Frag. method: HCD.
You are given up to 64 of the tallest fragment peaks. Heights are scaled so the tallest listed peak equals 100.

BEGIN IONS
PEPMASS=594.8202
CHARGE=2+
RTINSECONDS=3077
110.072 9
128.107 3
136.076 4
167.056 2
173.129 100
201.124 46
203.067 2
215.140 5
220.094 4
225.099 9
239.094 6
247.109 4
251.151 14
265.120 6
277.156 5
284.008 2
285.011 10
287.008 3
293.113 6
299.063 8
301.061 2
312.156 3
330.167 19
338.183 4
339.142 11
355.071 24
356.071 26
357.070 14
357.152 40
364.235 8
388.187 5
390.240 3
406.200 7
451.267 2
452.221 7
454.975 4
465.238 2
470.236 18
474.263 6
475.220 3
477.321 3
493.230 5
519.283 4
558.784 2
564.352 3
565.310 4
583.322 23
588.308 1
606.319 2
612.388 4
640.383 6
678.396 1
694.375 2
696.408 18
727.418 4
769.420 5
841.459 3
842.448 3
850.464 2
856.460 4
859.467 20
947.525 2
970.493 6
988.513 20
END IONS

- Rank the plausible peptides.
  SLEYLLLHSN
Probability: 99%
Other contenders: nothing close

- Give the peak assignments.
  110.072 = imm H, 136.076 = imm Y, 173.129 = a2, 201.124 = b2, 203.067 = y2-NH3, 220.094 = y2, 225.099 = HS internal, 251.151 = LH internal, 265.120 = EY-CO internal, 277.156 = YL internal, 293.113 = EY internal, 312.156 = b3-H2O, 330.167 = b3, 338.183 = LHS internal, 339.142 = y3-H2O, 357.152 = y3, 364.235 = LLH internal, 388.187 = LEY-H2O internal, 390.240 = YLL internal, 406.200 = LEY internal, 451.267 = LLHS internal, 465.238 = a4, 470.236 = y4, 475.220 = b4-H2O, 477.321 = LLLH internal, 493.230 = b4, 519.283 = LEYL internal, 565.310 = y5-H2O, 583.322 = y5, 588.308 = b5-H2O, 606.319 = b5, 678.396 = y6-H2O, 696.408 = y6, 841.459 = y7-H2O, 842.448 = y7-NH3, 859.467 = y7, 988.513 = y8

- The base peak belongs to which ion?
  Ion: a2. m/z: 173.129. Corresponds to the first 2 residues (SL), charge 1+, minus CO.

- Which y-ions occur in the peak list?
  y2, y3, y4, y5, y6, y7 and y8.

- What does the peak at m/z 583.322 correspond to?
  The identity of the m/z 583.322 peak is y5: the last 5 residues (LLHSN), charge 1+.